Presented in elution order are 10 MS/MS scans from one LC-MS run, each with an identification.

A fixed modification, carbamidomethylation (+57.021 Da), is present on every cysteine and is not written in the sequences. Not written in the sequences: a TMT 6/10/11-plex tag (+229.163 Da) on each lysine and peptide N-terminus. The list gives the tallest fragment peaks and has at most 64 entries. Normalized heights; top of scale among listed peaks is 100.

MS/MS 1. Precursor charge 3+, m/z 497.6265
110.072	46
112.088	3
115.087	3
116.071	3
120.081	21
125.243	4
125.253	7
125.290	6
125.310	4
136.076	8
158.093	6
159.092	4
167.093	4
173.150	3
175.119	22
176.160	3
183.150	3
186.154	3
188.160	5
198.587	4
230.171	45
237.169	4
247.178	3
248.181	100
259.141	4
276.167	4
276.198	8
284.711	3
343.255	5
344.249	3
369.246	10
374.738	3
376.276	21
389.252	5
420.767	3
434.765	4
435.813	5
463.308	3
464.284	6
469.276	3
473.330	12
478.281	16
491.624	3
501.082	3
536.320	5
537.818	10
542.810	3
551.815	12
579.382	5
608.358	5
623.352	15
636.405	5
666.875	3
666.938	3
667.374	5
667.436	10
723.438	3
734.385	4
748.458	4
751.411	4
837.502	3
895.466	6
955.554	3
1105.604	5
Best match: RPIGSQSFLTR - secure, 99%
PTMs: only the fixed ones | Precursor mass error: +0.6 ppm | Bond coverage: 8 of 10 | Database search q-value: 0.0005 | Precursor neutral mass: 1489.858 Da
Annotated peaks:
110.072	46	n/a
112.088	3	imm. R-17
115.087	3	n/a
116.071	3	n/a
120.081	21	imm. F
125.243	4	n/a
125.253	7	n/a
125.290	6	n/a
125.310	4	n/a
136.076	8	n/a
158.093	6	y1-17
159.092	4	n/a
167.093	4	n/a
173.150	3	n/a
175.119	22	y1
176.160	3	n/a
183.150	3	n/a
186.154	3	n/a
188.160	5	n/a
198.587	4	n/a
230.171	45	cleaved tag
237.169	4	n/a
247.178	3	n/a
248.181	100	n/a
259.141	4	y2-17
276.167	4	y2
276.198	8	n/a
284.711	3	n/a
343.255	5	n/a
344.249	3	n/a
369.246	10	n/a
374.738	3	n/a
376.276	21	n/a
389.252	5	y3
420.767	3	n/a
434.765	4	b6(2+)
435.813	5	n/a
463.308	3	n/a
464.284	6	n/a
469.276	3	b7-18(2+)
473.330	12	n/a
478.281	16	b7(2+)
491.624	3	prec-18(3+)
501.082	3	n/a
536.320	5	y4
537.818	10	n/a
542.810	3	b8-18(2+)
551.815	12	b8(2+)
579.382	5	b3-17
608.358	5	b9(2+)
623.352	15	y5
636.405	5	b4-17
666.875	3	n/a
666.938	3	n/a
667.374	5	n/a
667.436	10	n/a
723.438	3	b5-17
734.385	4	y6-17
748.458	4	n/a
751.411	4	y6
837.502	3	n/a
895.466	6	y8
955.554	3	b7
1105.604	5	y10

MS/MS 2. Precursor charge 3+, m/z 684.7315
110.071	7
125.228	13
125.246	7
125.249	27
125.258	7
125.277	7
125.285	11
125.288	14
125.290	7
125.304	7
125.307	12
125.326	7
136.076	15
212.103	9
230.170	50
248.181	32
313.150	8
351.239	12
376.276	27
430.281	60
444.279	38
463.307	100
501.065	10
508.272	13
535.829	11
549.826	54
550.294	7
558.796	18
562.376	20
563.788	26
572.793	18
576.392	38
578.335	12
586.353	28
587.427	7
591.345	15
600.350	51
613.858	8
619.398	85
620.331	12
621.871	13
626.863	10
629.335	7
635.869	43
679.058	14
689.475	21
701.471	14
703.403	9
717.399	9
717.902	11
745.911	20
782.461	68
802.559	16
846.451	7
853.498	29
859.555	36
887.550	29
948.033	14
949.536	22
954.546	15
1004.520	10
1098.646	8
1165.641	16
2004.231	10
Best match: KGGWPNTAYGVSK - secure, 99%
PTMs: only the fixed ones | Precursor mass error: -2.2 ppm | Bond coverage: 10 of 12 | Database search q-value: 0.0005 | Precursor neutral mass: 2051.173 Da
Annotated peaks:
110.071	7	n/a
125.228	13	n/a
125.246	7	n/a
125.249	27	n/a
125.258	7	n/a
125.277	7	n/a
125.285	11	n/a
125.288	14	n/a
125.290	7	n/a
125.304	7	n/a
125.307	12	n/a
125.326	7	n/a
136.076	15	imm. Y
212.103	9	internal PN
230.170	50	cleaved tag
248.181	32	n/a
313.150	8	internal PNT
351.239	12	b3(2+)
376.276	27	y1
430.281	60	n/a
444.279	38	b4(2+)
463.307	100	y2
501.065	10	n/a
508.272	13	n/a
535.829	11	n/a
549.826	54	b6(2+)
550.294	7	n/a
558.796	18	n/a
562.376	20	y3
563.788	26	n/a
572.793	18	n/a
576.392	38	n/a
578.335	12	n/a
586.353	28	n/a
587.427	7	b1
591.345	15	b7-18(2+)
600.350	51	b7(2+)
613.858	8	n/a
619.398	85	y4
620.331	12	n/a
621.871	13	n/a
626.863	10	b8-18(2+)
629.335	7	n/a
635.869	43	b8(2+)
679.058	14	prec-17(3+)
689.475	21	n/a
701.471	14	b3
703.403	9	n/a
717.399	9	b9(2+)
717.902	11	b9(2+) iso1
745.911	20	b10(2+)
782.461	68	y5
802.559	16	n/a
846.451	7	n/a
853.498	29	y6
859.555	36	a4
887.550	29	b4
948.033	14	n/a
949.536	22	n/a
954.546	15	y7
1004.520	10	n/a
1098.646	8	b6
1165.641	16	y9
2004.231	10	n/a

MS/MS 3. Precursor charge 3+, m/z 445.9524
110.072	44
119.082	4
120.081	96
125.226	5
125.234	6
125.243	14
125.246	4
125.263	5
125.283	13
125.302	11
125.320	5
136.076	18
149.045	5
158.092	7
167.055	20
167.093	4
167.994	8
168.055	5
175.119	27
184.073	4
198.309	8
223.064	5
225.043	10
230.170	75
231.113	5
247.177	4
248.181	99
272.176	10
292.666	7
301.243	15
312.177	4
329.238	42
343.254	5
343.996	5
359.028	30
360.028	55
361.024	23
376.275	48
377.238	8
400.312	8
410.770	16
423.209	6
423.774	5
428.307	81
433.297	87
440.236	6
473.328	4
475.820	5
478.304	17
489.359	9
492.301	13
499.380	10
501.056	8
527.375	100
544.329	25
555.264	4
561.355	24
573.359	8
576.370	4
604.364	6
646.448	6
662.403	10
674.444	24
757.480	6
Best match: VVVFTQGK - secure, 99%
PTMs: only the fixed ones | Precursor mass error: +1.9 ppm | Bond coverage: 7 of 7 | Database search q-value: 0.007 | Precursor neutral mass: 1334.835 Da
Annotated peaks:
110.072	44	n/a
119.082	4	n/a
120.081	96	imm. F
125.226	5	n/a
125.234	6	n/a
125.243	14	n/a
125.246	4	n/a
125.263	5	n/a
125.283	13	n/a
125.302	11	n/a
125.320	5	n/a
136.076	18	n/a
149.045	5	n/a
158.092	7	n/a
167.055	20	n/a
167.093	4	n/a
167.994	8	n/a
168.055	5	n/a
175.119	27	n/a
184.073	4	n/a
198.309	8	n/a
223.064	5	n/a
225.043	10	n/a
230.170	75	cleaved tag
231.113	5	n/a
247.177	4	n/a
248.181	99	n/a
272.176	10	n/a
292.666	7	n/a
301.243	15	a1
312.177	4	n/a
329.238	42	b1
343.254	5	n/a
343.996	5	n/a
359.028	30	n/a
360.028	55	n/a
361.024	23	n/a
376.275	48	y1
377.238	8	n/a
400.312	8	a2
410.770	16	n/a
423.209	6	n/a
423.774	5	n/a
428.307	81	b2
433.297	87	y2
440.236	6	n/a
473.328	4	n/a
475.820	5	n/a
478.304	17	n/a
489.359	9	n/a
492.301	13	n/a
499.380	10	a3
501.056	8	n/a
527.375	100	b3
544.329	25	y3-17
555.264	4	n/a
561.355	24	y3
573.359	8	n/a
576.370	4	n/a
604.364	6	n/a
646.448	6	a4
662.403	10	y4
674.444	24	b4
757.480	6	b5-18

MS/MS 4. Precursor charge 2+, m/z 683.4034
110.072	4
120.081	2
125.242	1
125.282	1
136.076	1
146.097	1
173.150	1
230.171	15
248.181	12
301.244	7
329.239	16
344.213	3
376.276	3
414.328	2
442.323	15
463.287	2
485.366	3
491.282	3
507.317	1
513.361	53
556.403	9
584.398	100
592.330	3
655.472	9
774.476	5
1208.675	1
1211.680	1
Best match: NFTPGLMK - probable, 90%
PTMs: only the fixed ones | Precursor mass error: +2.2 ppm | Bond coverage: 5 of 7 | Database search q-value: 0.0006 | Precursor neutral mass: 1364.792 Da
Annotated peaks:
110.072	4	n/a
120.081	2	imm. F
125.242	1	n/a
125.282	1	n/a
136.076	1	n/a
146.097	1	n/a
173.150	1	n/a
230.171	15	cleaved tag
248.181	12	n/a
301.244	7	n/a
329.239	16	n/a
344.213	3	b1
376.276	3	y1
414.328	2	n/a
442.323	15	n/a
463.287	2	a2
485.366	3	n/a
491.282	3	b2
507.317	1	y2
513.361	53	n/a
556.403	9	n/a
584.398	100	n/a
592.330	3	b3
655.472	9	n/a
774.476	5	y5
1208.675	1	n/a
1211.680	1	n/a

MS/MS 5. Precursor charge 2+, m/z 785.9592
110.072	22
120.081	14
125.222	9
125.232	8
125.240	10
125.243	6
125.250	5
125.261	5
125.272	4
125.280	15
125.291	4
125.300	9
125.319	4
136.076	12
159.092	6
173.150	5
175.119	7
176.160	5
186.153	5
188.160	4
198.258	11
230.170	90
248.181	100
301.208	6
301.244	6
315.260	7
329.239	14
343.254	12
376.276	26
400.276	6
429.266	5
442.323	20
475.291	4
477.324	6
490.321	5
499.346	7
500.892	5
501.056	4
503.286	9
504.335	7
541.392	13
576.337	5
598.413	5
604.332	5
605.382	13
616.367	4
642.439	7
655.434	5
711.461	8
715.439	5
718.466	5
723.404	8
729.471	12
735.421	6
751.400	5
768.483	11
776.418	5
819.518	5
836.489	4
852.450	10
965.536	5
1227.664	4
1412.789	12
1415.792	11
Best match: LCTFTITQK at M+1 - probable, 90%
PTMs: only the fixed ones | Bond coverage: 8 of 8 | Precursor neutral mass: 1569.904 Da (M+1 peak)
Annotated peaks:
110.072	22	n/a
120.081	14	imm. F
125.222	9	n/a
125.232	8	n/a
125.240	10	n/a
125.243	6	n/a
125.250	5	n/a
125.261	5	n/a
125.272	4	n/a
125.280	15	n/a
125.291	4	n/a
125.300	9	n/a
125.319	4	n/a
136.076	12	n/a
159.092	6	n/a
173.150	5	n/a
175.119	7	n/a
176.160	5	n/a
186.153	5	n/a
188.160	4	n/a
198.258	11	n/a
230.170	90	cleaved tag
248.181	100	n/a
301.208	6	n/a
301.244	6	n/a
315.260	7	a1
329.239	14	n/a
343.254	12	b1
376.276	26	y1
400.276	6	n/a
429.266	5	n/a
442.323	20	n/a
475.291	4	a2
477.324	6	n/a
490.321	5	n/a
499.346	7	n/a
500.892	5	n/a
501.056	4	n/a
503.286	9	b2
504.335	7	y2
541.392	13	n/a
576.337	5	a3
598.413	5	n/a
604.332	5	b3
605.382	13	y3
616.367	4	n/a
642.439	7	n/a
655.434	5	n/a
711.461	8	n/a
715.439	5	n/a
718.466	5	y4
723.404	8	a4
729.471	12	n/a
735.421	6	n/a
751.400	5	b4
768.483	11	n/a
776.418	5	n/a
819.518	5	y5
836.489	4	n/a
852.450	10	b5
965.536	5	b6
1227.664	4	y8
1412.789	12	n/a
1415.792	11	n/a

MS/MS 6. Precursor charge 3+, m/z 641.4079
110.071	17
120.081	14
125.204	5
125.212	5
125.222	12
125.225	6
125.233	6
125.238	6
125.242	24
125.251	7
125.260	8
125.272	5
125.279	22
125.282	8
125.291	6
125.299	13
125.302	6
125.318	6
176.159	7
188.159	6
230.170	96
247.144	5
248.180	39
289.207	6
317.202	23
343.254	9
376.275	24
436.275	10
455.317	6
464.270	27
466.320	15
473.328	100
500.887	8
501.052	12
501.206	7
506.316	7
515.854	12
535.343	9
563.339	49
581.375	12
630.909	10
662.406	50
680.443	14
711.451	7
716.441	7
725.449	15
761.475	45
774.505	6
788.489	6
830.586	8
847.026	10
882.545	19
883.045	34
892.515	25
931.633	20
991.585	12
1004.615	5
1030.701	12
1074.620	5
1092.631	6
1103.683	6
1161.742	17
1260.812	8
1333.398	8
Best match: SFVVVMVTKPK - secure, 99%
PTMs: only the fixed ones | Precursor mass error: -1.3 ppm | Bond coverage: 10 of 10 | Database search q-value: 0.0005 | Precursor neutral mass: 1921.202 Da
Annotated peaks:
110.071	17	n/a
120.081	14	imm. F
125.204	5	n/a
125.212	5	n/a
125.222	12	n/a
125.225	6	n/a
125.233	6	n/a
125.238	6	n/a
125.242	24	n/a
125.251	7	n/a
125.260	8	n/a
125.272	5	n/a
125.279	22	n/a
125.282	8	n/a
125.291	6	n/a
125.299	13	n/a
125.302	6	n/a
125.318	6	n/a
176.159	7	n/a
188.159	6	n/a
230.170	96	cleaved tag
247.144	5	internal FV
248.180	39	n/a
289.207	6	a1
317.202	23	b1
343.254	9	n/a
376.275	24	y1
436.275	10	a2
455.317	6	y2-18
464.270	27	b2
466.320	15	y4(2+)
473.328	100	y2
500.887	8	n/a
501.052	12	n/a
501.206	7	n/a
506.316	7	n/a
515.854	12	y5(2+)
535.343	9	a3
563.339	49	b3
581.375	12	y6(2+)
630.909	10	y7(2+)
662.406	50	b4
680.443	14	y8(2+)
711.451	7	n/a
716.441	7	b9-18(2+)
725.449	15	b9(2+)
761.475	45	b5
774.505	6	n/a
788.489	6	n/a
830.586	8	y3
847.026	10	n/a
882.545	19	n/a
883.045	34	n/a
892.515	25	b6
931.633	20	y4
991.585	12	b7
1004.615	5	n/a
1030.701	12	y5
1074.620	5	b8-18
1092.631	6	b8
1103.683	6	n/a
1161.742	17	y6
1260.812	8	y7
1333.398	8	n/a

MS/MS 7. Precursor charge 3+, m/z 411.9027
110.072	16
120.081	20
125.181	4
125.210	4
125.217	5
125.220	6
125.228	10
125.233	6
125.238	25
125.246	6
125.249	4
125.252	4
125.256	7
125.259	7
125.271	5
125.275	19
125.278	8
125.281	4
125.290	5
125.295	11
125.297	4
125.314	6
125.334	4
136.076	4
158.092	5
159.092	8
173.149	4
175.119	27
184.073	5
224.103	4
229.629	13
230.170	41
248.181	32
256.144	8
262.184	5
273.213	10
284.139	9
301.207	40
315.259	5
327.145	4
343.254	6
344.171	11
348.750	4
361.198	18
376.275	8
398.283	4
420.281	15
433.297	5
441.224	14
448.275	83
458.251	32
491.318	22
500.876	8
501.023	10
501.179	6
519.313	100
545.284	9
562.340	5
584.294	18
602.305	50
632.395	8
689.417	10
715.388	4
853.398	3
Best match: AFALGSPWR - secure, 99%
PTMs: only the fixed ones | Precursor mass error: -0.5 ppm | Bond coverage: 8 of 8 | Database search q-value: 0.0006 | Precursor neutral mass: 1232.686 Da
Annotated peaks:
110.072	16	n/a
120.081	20	imm. F
125.181	4	n/a
125.210	4	n/a
125.217	5	n/a
125.220	6	n/a
125.228	10	n/a
125.233	6	n/a
125.238	25	n/a
125.246	6	n/a
125.249	4	n/a
125.252	4	n/a
125.256	7	n/a
125.259	7	n/a
125.271	5	n/a
125.275	19	n/a
125.278	8	n/a
125.281	4	n/a
125.290	5	n/a
125.295	11	n/a
125.297	4	n/a
125.314	6	n/a
125.334	4	n/a
136.076	4	n/a
158.092	5	y1-17
159.092	8	imm. W
173.149	4	n/a
175.119	27	y1
184.073	5	n/a
224.103	4	n/a
229.629	13	y3(2+)
230.170	41	cleaved tag
248.181	32	n/a
256.144	8	internal PW-28
262.184	5	n/a
273.213	10	a1
284.139	9	internal PW
301.207	40	b1
315.259	5	n/a
327.145	4	n/a
343.254	6	n/a
344.171	11	y2-17
348.750	4	n/a
361.198	18	y2
376.275	8	n/a
398.283	4	n/a
420.281	15	a2
433.297	5	n/a
441.224	14	y3-17
448.275	83	b2
458.251	32	y3
491.318	22	a3
500.876	8	n/a
501.023	10	n/a
501.179	6	n/a
519.313	100	b3
545.284	9	y4
562.340	5	n/a
584.294	18	y5-18
602.305	50	y5
632.395	8	b4
689.417	10	b5
715.388	4	y6
853.398	3	n/a

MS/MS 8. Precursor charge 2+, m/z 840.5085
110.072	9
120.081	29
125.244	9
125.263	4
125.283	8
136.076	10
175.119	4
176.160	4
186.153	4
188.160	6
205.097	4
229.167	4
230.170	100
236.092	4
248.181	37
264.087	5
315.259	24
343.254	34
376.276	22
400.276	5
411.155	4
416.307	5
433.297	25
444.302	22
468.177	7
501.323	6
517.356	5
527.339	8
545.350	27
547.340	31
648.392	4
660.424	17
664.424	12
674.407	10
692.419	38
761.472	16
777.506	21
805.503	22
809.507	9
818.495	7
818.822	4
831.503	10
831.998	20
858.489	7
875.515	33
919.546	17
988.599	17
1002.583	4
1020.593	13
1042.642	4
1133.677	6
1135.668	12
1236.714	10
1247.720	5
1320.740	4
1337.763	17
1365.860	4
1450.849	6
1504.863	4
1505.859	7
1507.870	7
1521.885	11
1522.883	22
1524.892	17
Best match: LTTFINTLNGK - secure, 99%
PTMs: only the fixed ones | Precursor mass error: +0.1 ppm | Bond coverage: 10 of 10 | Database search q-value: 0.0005 | Precursor neutral mass: 1679.002 Da
Annotated peaks:
110.072	9	n/a
120.081	29	imm. F
125.244	9	n/a
125.263	4	n/a
125.283	8	n/a
136.076	10	n/a
175.119	4	n/a
176.160	4	n/a
186.153	4	n/a
188.160	6	n/a
205.097	4	n/a
229.167	4	n/a
230.170	100	cleaved tag
236.092	4	n/a
248.181	37	n/a
264.087	5	n/a
315.259	24	a1
343.254	34	b1
376.276	22	y1
400.276	5	n/a
411.155	4	n/a
416.307	5	a2
433.297	25	y2
444.302	22	b2
468.177	7	n/a
501.323	6	n/a
517.356	5	a3
527.339	8	b3-18
545.350	27	b3
547.340	31	y3
648.392	4	n/a
660.424	17	y4
664.424	12	a4
674.407	10	b4-18
692.419	38	b4
761.472	16	y5
777.506	21	a5
805.503	22	b5
809.507	9	n/a
818.495	7	n/a
818.822	4	n/a
831.503	10	prec-18(2+)
831.998	20	prec-17(2+)
858.489	7	y6-17
875.515	33	y6
919.546	17	b6
988.599	17	y7
1002.583	4	b7-18
1020.593	13	b7
1042.642	4	n/a
1133.677	6	b8
1135.668	12	y8
1236.714	10	y9
1247.720	5	b9
1320.740	4	y10-17
1337.763	17	y10
1365.860	4	n/a
1450.849	6	n/a
1504.863	4	n/a
1505.859	7	n/a
1507.870	7	n/a
1521.885	11	n/a
1522.883	22	n/a
1524.892	17	n/a

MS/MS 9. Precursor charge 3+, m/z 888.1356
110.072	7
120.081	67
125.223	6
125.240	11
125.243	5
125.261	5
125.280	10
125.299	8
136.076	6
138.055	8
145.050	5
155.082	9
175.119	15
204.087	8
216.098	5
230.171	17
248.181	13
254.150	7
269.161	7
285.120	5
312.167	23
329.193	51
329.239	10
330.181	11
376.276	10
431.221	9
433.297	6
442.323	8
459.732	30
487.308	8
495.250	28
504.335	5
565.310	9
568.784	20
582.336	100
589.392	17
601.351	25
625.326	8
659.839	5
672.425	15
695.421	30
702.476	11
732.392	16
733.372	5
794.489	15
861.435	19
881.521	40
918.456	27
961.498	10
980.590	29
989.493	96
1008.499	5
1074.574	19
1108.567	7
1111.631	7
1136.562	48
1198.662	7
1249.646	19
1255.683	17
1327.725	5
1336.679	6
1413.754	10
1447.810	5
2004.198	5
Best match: SGINMEGAFLSAGSMVSVIPGVPGR - secure, 99%
PTMs: only the fixed ones | Precursor mass error: +1.1 ppm | Bond coverage: 19 of 24 | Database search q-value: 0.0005 | Precursor neutral mass: 2661.385 Da
Annotated peaks:
110.072	7	n/a
120.081	67	imm. F
125.223	6	n/a
125.240	11	n/a
125.243	5	n/a
125.261	5	n/a
125.280	10	n/a
125.299	8	n/a
136.076	6	n/a
138.055	8	n/a
145.050	5	n/a
155.082	9	internal PG
175.119	15	y1
204.087	8	n/a
216.098	5	internal SAG
230.171	17	cleaved tag
248.181	13	n/a
254.150	7	internal PGV
269.161	7	n/a
285.120	5	n/a
312.167	23	y3-17
329.193	51	y3
329.239	10	n/a
330.181	11	n/a
376.276	10	n/a
431.221	9	n/a
433.297	6	n/a
442.323	8	n/a
459.732	30	n/a
487.308	8	b3
495.250	28	n/a
504.335	5	n/a
565.310	9	y6-17
568.784	20	n/a
582.336	100	y6
589.392	17	n/a
601.351	25	b4
625.326	8	n/a
659.839	5	n/a
672.425	15	n/a
695.421	30	y7
702.476	11	n/a
732.392	16	b5
733.372	5	n/a
794.489	15	y8
861.435	19	b6
881.521	40	y9
918.456	27	b7
961.498	10	a8
980.590	29	y10
989.493	96	b8
1008.499	5	n/a
1074.574	19	n/a
1108.567	7	a9
1111.631	7	y11
1136.562	48	b9
1198.662	7	y12
1249.646	19	b10
1255.683	17	y13
1327.725	5	n/a
1336.679	6	b11
1413.754	10	y15
1447.810	5	n/a
2004.198	5	n/a

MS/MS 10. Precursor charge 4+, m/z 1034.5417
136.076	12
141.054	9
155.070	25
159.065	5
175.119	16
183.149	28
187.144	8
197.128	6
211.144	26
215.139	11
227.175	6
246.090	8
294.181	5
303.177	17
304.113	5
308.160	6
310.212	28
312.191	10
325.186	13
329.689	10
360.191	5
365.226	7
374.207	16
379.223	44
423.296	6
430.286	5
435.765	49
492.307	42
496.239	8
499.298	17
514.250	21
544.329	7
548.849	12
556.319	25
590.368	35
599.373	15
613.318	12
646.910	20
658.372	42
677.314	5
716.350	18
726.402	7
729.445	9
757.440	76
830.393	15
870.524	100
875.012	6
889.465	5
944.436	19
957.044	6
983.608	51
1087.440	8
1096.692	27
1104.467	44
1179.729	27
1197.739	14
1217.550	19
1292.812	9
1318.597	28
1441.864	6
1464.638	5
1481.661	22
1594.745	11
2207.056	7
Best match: TVNNVLLLTIMNPIYPITSDVLYTICNNCGPVQR - secure, 99%
PTMs: only the fixed ones | Precursor mass error: -3.4 ppm | Bond coverage: 22 of 33 | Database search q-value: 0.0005 | Precursor neutral mass: 4134.138 Da
Annotated peaks:
136.076	12	imm. Y
141.054	9	n/a
155.070	25	n/a
159.065	5	n/a
175.119	16	y1
183.149	28	internal PI-28
187.144	8	internal LT-28
197.128	6	internal PV
211.144	26	internal PI
215.139	11	internal LT
227.175	6	internal LL
246.090	8	internal MN
294.181	5	internal PIT-18
303.177	17	y2
304.113	5	internal TSD
308.160	6	n/a
310.212	28	n/a
312.191	10	internal PIT
325.186	13	internal NPI
329.689	10	n/a
360.191	5	n/a
365.226	7	n/a
374.207	16	internal PIY
379.223	44	n/a
423.296	6	n/a
430.286	5	b2
435.765	49	n/a
492.307	42	n/a
496.239	8	n/a
499.298	17	y4
514.250	21	internal PITSD
544.329	7	b3
548.849	12	n/a
556.319	25	y5
590.368	35	n/a
599.373	15	n/a
613.318	12	internal PITSDV
646.910	20	n/a
658.372	42	b4
677.314	5	n/a
716.350	18	y6
726.402	7	n/a
729.445	9	a5
757.440	76	b5
830.393	15	y7
870.524	100	b6
875.012	6	n/a
889.465	5	n/a
944.436	19	y8
957.044	6	n/a
983.608	51	b7
1087.440	8	y9-17
1096.692	27	b8
1104.467	44	y9
1179.729	27	b9-18
1197.739	14	b9
1217.550	19	y10
1292.812	9	b10-18
1318.597	28	y11
1441.864	6	b11
1464.638	5	y12-17
1481.661	22	y12
1594.745	11	y13
2207.056	7	y19

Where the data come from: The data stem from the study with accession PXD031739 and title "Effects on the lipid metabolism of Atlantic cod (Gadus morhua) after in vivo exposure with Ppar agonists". The sample was sourced from Gadus morhua. Juvenile male Atlantic cod were injected with the Ppar agonists WY-14,643 or GW501516 at low and high dose, or with solvent control. Liver proteomics with TMT 10-plex labelling was used to study effects on lipid metabolism. Sample details: material: liver. Digestion protease: trypsin. MS/MS on Q Exactive, fragmentation by HCD.